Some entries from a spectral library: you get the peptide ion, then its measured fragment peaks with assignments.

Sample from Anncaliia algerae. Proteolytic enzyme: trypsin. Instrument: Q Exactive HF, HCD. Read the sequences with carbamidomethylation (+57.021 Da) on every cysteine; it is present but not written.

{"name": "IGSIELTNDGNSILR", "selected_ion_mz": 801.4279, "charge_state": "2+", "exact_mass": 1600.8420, "msms": [[102.055, 8, "imm E"], [120.081, 9], [127.379, 6], [129.102, 17], [130.086, 7], [136.076, 20], [145.060, 10, "int. GS"], [145.097, 8], [147.113, 10], [155.118, 10], [171.113, 31, "b2"], [173.129, 31, "int. SI-CO"], [175.119, 31, "y1"], [183.114, 8, "int. SI-H2O"], [187.071, 10], [201.123, 14, "int. SI"], [215.139, 31, "int. LT"], [230.151, 9, "a3"], [240.134, 55, "b3-H2O"], [242.329, 8], [243.134, 25, "int. IE"], [243.371, 6], [258.145, 59, "b3"], [288.203, 12, "y2"], [325.225, 15], [326.170, 7], [330.167, 17, "int. SIE"], [343.234, 20], [353.218, 9, "b4-H2O"], [369.176, 19], [387.186, 25, "int. GSIE"], [464.250, 9], [472.277, 11, "a5"], [482.258, 18, "b5-H2O"], [500.270, 8, "b5"], [659.383, 50, "y6"], [774.404, 18, "y7"], [888.451, 39, "y8"], [989.498, 100, "y9"], [1102.585, 56, "y10"], [1213.622, 16, "y11-H2O"], [1231.632, 44, "y11"], [1265.261, 10], [1571.235, 8]]}
Confidence in the match: confident, 99%

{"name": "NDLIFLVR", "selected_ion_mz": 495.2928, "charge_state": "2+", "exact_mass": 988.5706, "msms": [[108.840, 17], [110.968, 17], [120.081, 100, "imm F"], [129.102, 41], [136.075, 41], [147.113, 36], [166.748, 17], [175.119, 59, "y1"], [184.071, 21], [199.179, 18], [202.082, 28, "a2"], [230.078, 64, "b2"], [233.165, 28], [245.075, 19], [270.124, 22], [303.542, 24], [312.493, 20], [318.163, 20], [331.502, 22], [343.162, 59, "b3"], [387.270, 31, "y3"], [419.419, 20], [436.784, 20], [457.242, 21], [534.340, 99, "y4"], [647.423, 70, "y5"], [699.125, 21], [760.509, 36, "y6"]]}
Confidence in the match: confident, 99%

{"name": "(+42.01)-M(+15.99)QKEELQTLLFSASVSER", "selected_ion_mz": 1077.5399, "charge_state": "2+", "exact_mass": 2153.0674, "msms": [[101.071, 35, "imm Q"], [110.072, 12], [120.081, 13, "imm F"], [120.602, 10], [126.055, 18], [129.102, 67], [136.075, 26], [147.112, 13], [169.133, 11], [175.118, 51, "y1"], [190.053, 90, "b1"], [197.843, 10], [228.135, 16], [239.150, 43], [240.133, 62], [251.690, 10], [254.113, 26, "b2-CH4SO"], [257.160, 41, "int. QK"], [312.921, 11], [318.111, 29, "b2"], [374.171, 12, "y3-NH3"], [386.200, 13, "int. QKE"], [391.192, 30, "y3"], [500.269, 11, "int. KEEL"], [511.250, 39, "b4-CH4SO"], [515.233, 13], [557.234, 20, "b4-H2O"], [575.250, 38, "b4"], [577.297, 53, "y5"], [610.315, 15], [640.294, 28, "b5-CH4SO"], [648.331, 36, "y6"], [704.293, 34, "b5"], [735.364, 100, "y7"], [817.372, 12, "b6"], [818.362, 14], [848.413, 15], [882.428, 96, "y8"], [887.560, 12], [945.437, 12, "b7"], [995.515, 80, "y9"], [1037.034, 18], [1045.529, 39], [1069.038, 14, "p-NH3 2+"], [1069.525, 13], [1108.609, 58, "y10"], [1209.645, 60, "y11"], [1211.675, 15], [1214.542, 14], [1337.721, 69, "y12"], [1338.707, 39], [1450.789, 53, "y13"], [1579.810, 40, "y14"], [1581.852, 15], [1708.858, 39, "y15"], [1710.909, 17]]}
Confidence in the match: confident, 99%

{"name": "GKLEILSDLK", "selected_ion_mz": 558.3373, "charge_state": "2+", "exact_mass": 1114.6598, "msms": [[110.071, 5], [114.893, 2], [117.091, 6], [120.081, 5], [129.102, 100, "y1-H2O"], [130.086, 10, "y1-NH3"], [133.086, 4], [133.096, 2], [136.076, 4], [139.087, 3], [141.102, 5], [143.118, 2], [147.113, 21, "y1"], [150.977, 2], [169.097, 7, "b2-NH3"], [171.112, 2], [173.128, 2, "int. LS-CO"], [175.118, 3], [175.134, 2], [186.124, 44, "b2"], [186.247, 2], [197.165, 5], [199.179, 2, "int. IL-CO"], [201.123, 4, "int. LS"], [215.139, 4, "int. LE-CO"], [227.174, 4, "int. IL"], [241.154, 4], [242.185, 3, "y2-H2O"], [243.133, 14, "int. LE"], [260.196, 34, "y2"], [270.180, 4], [281.196, 19, "b3-H2O"], [297.159, 2], [298.142, 2, "int. LSD-H2O"], [299.208, 13, "b3"], [314.090, 2], [316.151, 6, "int. LSD"], [326.930, 9], [356.217, 11, "int. LEI"], [360.914, 3], [375.222, 3, "y3"], [378.930, 2], [401.239, 3], [402.904, 3], [404.941, 2], [410.240, 3, "b4-H2O"], [420.920, 11], [428.248, 5, "b4"], [429.234, 6, "int. ILSD"], [430.231, 3], [462.256, 13, "y4"], [481.214, 3], [506.791, 3], [540.264, 2], [541.253, 3], [541.338, 5, "b5"], [570.359, 4], [575.338, 15, "y5"], [654.419, 2, "b6"], [671.366, 2], [688.425, 12, "y6"], [799.461, 6, "y7-H2O"], [817.465, 18, "y7"], [819.455, 2], [856.466, 3], [930.548, 20, "y8"], [1077.631, 23], [1078.649, 15]]}
Confidence in the match: confident, 99%

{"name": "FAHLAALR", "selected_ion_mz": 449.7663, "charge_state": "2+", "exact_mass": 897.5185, "msms": [[100.113, 2], [101.071, 2], [102.055, 3], [110.071, 94, "imm H"], [112.087, 2, "imm R-NH3"], [115.087, 2], [116.070, 2], [120.072, 3], [120.081, 46, "imm F"], [129.102, 15], [130.086, 4], [136.076, 3], [136.087, 2], [138.066, 6], [147.113, 5], [156.113, 2], [157.133, 1, "int. LA-CO"], [158.092, 6, "y1-NH3"], [166.062, 2], [175.119, 31, "y1"], [178.134, 3], [181.109, 3, "int. AH-CO"], [185.129, 4, "int. LA"], [185.165, 15], [191.118, 17, "a2"], [192.077, 5], [197.127, 1], [199.180, 3], [200.138, 3], [201.124, 2], [209.103, 19, "int. AH"], [213.160, 4], [219.113, 4, "b2"], [223.155, 26, "int. HL-CO"], [237.098, 2], [251.150, 26, "int. HL"], [255.145, 1], [256.166, 5, "int. LAA"], [271.175, 7, "y2-NH3"], [288.202, 3, "y2"], [296.895, 1], [304.177, 4], [311.169, 2], [311.661, 2], [312.181, 3], [322.187, 5, "int. AHL"], [328.175, 2, "a3"], [331.710, 2], [336.200, 2], [338.162, 12, "b3-H2O"], [340.713, 83, "y6 2+"], [341.257, 1], [342.212, 4, "y3-NH3"], [345.704, 2], [350.180, 2], [355.872, 2], [356.171, 37, "b3"], [358.712, 3], [359.243, 10, "y3"], [362.021, 1], [363.029, 2], [367.175, 2], [375.685, 3], [376.232, 11, "y7 2+"], [381.224, 1], [393.226, 4, "int. AHLA"], [411.165, 1], [412.269, 1, "y4-H2O"], [413.251, 3, "y4-NH3"], [422.689, 1], [430.277, 86, "y4"], [431.204, 5], [431.701, 12], [432.197, 7], [432.253, 2], [432.688, 2], [440.209, 9], [441.205, 2], [441.266, 2], [459.267, 5], [469.256, 3, "b4"], [506.306, 2], [526.339, 3, "y5-NH3"], [527.327, 1], [540.278, 1], [543.361, 100, "y5"], [553.346, 2], [588.308, 6], [611.333, 2, "b6"], [620.220, 2], [652.285, 2], [653.302, 2], [672.401, 3], [680.419, 23, "y6"], [687.377, 14], [725.435, 1], [751.461, 3, "y7"], [771.442, 1], [785.445, 2], [800.460, 1]]}
Confidence in the match: confident, 99%